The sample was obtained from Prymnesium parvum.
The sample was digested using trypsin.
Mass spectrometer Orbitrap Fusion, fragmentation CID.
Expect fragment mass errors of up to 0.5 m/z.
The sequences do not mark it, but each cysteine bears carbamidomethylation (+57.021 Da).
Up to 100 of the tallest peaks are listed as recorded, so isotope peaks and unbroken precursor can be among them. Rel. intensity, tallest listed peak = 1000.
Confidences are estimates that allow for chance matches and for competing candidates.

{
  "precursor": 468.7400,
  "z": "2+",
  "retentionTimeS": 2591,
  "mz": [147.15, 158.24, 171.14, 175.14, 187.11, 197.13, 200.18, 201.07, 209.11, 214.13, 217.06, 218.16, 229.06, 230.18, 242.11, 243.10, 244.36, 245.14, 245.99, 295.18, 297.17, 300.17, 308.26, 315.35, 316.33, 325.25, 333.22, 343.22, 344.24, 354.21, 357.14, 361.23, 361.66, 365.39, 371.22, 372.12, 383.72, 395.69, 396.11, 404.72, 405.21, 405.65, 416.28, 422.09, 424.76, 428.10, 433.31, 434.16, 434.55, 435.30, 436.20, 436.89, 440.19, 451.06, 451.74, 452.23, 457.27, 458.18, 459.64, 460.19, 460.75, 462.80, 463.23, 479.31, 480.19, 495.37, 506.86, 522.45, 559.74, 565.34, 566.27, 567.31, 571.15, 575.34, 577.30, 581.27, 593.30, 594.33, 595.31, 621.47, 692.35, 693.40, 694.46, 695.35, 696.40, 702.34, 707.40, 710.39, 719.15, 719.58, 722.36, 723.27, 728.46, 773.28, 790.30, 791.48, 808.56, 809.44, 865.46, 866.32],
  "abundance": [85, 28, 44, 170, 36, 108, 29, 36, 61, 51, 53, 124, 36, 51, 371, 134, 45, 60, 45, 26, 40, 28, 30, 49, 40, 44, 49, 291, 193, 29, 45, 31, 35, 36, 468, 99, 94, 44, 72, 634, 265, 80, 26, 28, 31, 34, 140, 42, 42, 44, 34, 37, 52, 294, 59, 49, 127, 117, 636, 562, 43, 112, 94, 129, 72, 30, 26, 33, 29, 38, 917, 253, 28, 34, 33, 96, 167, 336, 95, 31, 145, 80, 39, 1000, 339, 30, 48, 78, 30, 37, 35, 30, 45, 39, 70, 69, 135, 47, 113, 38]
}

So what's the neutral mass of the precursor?
935.465 Da [(m/z − 1.00728) × 2].

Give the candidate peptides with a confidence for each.
AGLESNFAK (prob. 0.99)

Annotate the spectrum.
{"147.15": "y1", "200.18": "y2-H2O", "214.13": "a3", "218.16": "y2", "242.11": "b3", "343.22": "a4", "371.22": "b4", "372.12": "b4 iso1", "404.72": "y7(2+)", "433.31": "y8(2+)", "440.19": "b5-H2O", "459.64": "precursor-H2O(2+)", "479.31": "y4", "566.27": "y5", "567.31": "y5 iso1", "695.35": "y6", "696.40": "y6 iso1", "702.34": "b7-NH3", "808.56": "y7", "809.44": "y7 iso1", "865.46": "y8", "866.32": "y8 iso1"}

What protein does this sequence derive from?
IFT81 calponin homology domain-containing protein (AB1Y20_018309, A0AB34JN06), residues 536 to 544.